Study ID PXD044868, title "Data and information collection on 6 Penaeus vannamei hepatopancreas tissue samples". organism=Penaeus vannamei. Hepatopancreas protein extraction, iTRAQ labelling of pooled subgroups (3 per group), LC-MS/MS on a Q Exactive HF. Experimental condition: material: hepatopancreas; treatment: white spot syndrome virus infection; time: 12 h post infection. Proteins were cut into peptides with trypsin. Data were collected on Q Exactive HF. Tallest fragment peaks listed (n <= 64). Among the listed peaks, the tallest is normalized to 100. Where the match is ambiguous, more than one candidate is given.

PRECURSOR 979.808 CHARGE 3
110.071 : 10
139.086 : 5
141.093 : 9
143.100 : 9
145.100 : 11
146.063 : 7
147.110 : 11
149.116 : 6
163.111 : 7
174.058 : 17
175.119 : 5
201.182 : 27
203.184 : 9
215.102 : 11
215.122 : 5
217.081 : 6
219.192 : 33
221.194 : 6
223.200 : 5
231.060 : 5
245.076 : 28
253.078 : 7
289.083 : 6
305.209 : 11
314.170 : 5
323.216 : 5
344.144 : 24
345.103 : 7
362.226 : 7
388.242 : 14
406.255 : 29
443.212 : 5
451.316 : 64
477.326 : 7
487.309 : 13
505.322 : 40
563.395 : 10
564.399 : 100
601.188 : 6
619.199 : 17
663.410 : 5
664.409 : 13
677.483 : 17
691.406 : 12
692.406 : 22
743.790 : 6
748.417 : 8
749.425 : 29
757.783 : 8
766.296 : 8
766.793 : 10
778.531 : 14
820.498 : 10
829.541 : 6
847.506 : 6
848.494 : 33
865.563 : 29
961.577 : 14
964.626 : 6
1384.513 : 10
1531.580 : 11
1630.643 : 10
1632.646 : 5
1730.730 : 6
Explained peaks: 451.316: y1, 564.399: y2, 677.483: y3, 778.531: y4, 865.563: y5, 964.626: y6, 174.058: b1, 289.083: b2, 619.199: b5, 1384.513: b11, 1531.580: b12, 766.296: b12++, 1630.643: b13, 601.188: b5-H2O, 757.783: b12-NH3++, 146.063: a1, 314.170: int. VVD, 344.144: int. VDE, 345.103: int. DDN, 443.212: int. VVDE, 110.071: imm. H, 305.209: tag ion, 766.793: b12++ isotope
First choice: (ac)-MDDNTQNEEHQFVVDEVSTIIK(itraq8), probability 99%
Formula: C118[13C]7H197N32[15N]O46S
Theoretical neutral mass: 2936.4016 Da
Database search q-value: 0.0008
Source protein: Putative dynein light chain Tctex-type 1 (C7M84_006545, A0A3R7PRR6)
Location: 1-22
Species: Penaeus vannamei
Neutral mass: 2936.402 Da
Order not fixed by the main ion series: D3-T5, Q6-Q11, V14-E16